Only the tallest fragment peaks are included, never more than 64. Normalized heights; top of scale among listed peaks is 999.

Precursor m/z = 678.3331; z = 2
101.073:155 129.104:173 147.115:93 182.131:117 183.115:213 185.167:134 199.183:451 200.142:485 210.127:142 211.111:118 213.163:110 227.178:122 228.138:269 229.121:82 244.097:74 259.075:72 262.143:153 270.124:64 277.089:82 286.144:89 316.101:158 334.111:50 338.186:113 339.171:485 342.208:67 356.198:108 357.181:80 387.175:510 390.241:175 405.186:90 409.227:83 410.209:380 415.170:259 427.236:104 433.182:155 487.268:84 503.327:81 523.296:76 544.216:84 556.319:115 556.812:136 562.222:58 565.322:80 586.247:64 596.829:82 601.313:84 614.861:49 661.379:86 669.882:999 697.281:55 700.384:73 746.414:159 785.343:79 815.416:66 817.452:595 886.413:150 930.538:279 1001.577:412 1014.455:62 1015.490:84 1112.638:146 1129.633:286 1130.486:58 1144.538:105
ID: IIDGATAQNAMNH, 70%
Precursor neutral mass: 1354.652 Da
Fragment annotation:
  270.124 y(2)
  586.247 y(5)
  785.343 y(7)
  1014.455 y(10)
  227.178 b(2)
  342.208 b(3)
  697.281 y(6)-NH3
  199.183 a(2)
  101.073 Q immonium

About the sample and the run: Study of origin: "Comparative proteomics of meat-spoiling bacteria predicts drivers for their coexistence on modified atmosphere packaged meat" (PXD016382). Sample conditions: material: bacterial cells; medium: meat simulation medium; time: exponential growth phase. The peptides come from proteins digested with trypsin. Instrument: Q Exactive HF-X (fragmentation by HCD).